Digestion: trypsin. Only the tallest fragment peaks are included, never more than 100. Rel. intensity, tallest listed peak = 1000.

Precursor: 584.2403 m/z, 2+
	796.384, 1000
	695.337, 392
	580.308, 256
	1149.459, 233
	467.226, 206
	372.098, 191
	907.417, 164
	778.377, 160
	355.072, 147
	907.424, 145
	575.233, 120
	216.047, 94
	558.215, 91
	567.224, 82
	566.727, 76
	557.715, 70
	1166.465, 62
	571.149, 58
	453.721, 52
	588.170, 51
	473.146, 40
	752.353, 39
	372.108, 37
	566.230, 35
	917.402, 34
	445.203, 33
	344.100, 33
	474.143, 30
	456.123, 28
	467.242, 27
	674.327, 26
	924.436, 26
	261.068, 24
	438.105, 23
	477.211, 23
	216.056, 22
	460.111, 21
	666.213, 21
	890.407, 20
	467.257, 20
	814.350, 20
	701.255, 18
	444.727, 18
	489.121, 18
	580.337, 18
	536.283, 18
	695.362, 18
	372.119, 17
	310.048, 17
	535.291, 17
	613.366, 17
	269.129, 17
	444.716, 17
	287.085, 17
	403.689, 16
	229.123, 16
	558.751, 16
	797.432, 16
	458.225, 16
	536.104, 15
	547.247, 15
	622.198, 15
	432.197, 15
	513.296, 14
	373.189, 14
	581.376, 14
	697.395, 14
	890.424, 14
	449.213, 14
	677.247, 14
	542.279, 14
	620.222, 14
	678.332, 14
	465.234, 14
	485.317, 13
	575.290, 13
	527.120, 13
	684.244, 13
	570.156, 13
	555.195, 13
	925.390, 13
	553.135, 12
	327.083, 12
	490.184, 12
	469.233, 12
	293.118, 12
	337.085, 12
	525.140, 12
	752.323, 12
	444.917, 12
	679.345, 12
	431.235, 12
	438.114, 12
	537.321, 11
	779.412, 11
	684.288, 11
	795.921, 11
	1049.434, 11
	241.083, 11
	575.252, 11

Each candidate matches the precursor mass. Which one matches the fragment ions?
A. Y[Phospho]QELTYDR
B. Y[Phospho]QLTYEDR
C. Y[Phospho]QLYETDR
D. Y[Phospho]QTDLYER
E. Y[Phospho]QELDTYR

Answer: D
Series b and y, matched ions: 3 for A, 3 for B, 3 for C, 9 for D and 3 for E.

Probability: 99%
Fragment annotation: 467.23: y3 +YER; 580.31: y4 +L; 695.34: y5 +D; 796.38: y6 +T; 924.44: y7 +Q; 372.10: b2 +Y[Phospho]Q; 473.15: b3 +T; 588.17: b4 +D; 701.26: b5 +L; 449.21: y3-H2O; 778.38: y6-H2O; 907.42: y7-NH3; 453.72: y7-H2O 2+; 355.07: b2-NH3; 570.16: b4-H2O; 571.15: b4-NH3; 344.10: a2; 575.23: precursor-H2O 2+; 458.23: int. QTDL